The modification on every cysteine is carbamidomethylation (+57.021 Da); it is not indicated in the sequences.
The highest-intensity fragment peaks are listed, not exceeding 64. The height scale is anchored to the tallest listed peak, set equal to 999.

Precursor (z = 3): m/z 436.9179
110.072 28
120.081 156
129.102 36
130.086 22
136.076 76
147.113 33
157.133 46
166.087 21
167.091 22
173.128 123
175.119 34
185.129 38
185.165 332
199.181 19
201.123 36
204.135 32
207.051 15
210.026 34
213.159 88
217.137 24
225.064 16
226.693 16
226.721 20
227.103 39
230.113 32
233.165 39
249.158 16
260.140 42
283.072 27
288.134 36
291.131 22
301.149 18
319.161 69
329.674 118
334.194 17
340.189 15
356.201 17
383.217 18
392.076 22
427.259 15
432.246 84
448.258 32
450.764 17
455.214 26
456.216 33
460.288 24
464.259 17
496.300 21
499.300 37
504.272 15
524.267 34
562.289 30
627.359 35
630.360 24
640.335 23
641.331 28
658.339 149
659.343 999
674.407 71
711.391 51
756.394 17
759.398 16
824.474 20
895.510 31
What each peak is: [(175.119, "y_1 +R"), (383.217, "y_3 +HA"), (496.300, "y_4 +L"), (711.391, "y_6 +SQ"), (356.201, "y_6++"), (824.474, "y_7 +L"), (895.510, "y_8 +A"), (448.258, "y_8++"), (185.129, "b_2 +LA"), (157.133, "a_2"), (110.072, "H immonium")]
ID: LATQALSQLHAR, 90%
Calculated mass: 1307.7310 Da | Precursor mass error: +0.7 ppm | Share of listed intensity explained: 9% | Bond coverage: 7 of 11 | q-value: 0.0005 | Protein: E3 ubiquitin-protein ligase RNF26 (RNF26, Q9BY78) | Species: Homo sapiens | Observed mass: 1307.732 Da

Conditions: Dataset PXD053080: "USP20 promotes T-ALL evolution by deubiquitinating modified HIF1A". The specimen is from Homo sapiens. Conditions of this sample: material: cell lysate immunoprecipitate; genotype: USP20-Flag overexpression; treatment: anti-Flag (USP20-Flag) pull-down. The protein sample was treated with trypsin for digestion. Measurements were performed with Orbitrap Exploris 480 as the instrument. Fragments with a clear isotope pattern were recalculated as singly charged ions.